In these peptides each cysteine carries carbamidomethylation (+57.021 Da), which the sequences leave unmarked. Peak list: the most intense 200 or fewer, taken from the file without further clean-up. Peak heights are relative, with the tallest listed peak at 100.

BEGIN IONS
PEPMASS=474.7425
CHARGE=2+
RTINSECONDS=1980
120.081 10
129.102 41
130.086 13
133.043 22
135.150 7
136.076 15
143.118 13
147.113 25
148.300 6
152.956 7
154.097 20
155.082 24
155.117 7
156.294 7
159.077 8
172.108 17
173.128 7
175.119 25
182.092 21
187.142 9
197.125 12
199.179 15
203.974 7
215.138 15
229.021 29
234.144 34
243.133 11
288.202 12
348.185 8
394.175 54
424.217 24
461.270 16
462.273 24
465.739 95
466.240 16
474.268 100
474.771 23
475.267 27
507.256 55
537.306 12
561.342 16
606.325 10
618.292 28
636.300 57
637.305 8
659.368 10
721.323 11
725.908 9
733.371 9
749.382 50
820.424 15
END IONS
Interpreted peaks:
129.102  y(1)-18
130.086  y(1)-17
133.043  Imm-C(cam)
147.113  y(1)
172.108  a(2)
182.092  b(2)-18
215.138  int. LE-28
234.144  y(2)
243.133  int. LE
394.175  y(3)
424.217  b(4)-18
465.739  prec-18^2
466.240  prec-18^2 M+1
507.256  y(4)
537.306  b(5)-18
618.292  y(5)-18
636.300  y(5)
637.305  y(5) M+1
749.382  y(6)
820.424  y(7)
Peptide call: QALEICSK
ID confidence: near certain, 99%
Calculated mass: 947.4746 Da; Mass error: -4.4 ppm; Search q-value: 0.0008; Protein match: NUAK family SNF1-like kinase 1 (NUAK1, O60285); Residues: 652-659; Species: Homo sapiens

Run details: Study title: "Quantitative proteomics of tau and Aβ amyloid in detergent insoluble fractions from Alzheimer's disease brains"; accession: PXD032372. The sample is from Homo sapiens. Experimental condition: material: frontal cortex; clinical group: Alzheimer's disease. Proteolysis was carried out with trypsin. Spectra were recorded on Orbitrap Eclipse using HCD fragmentation.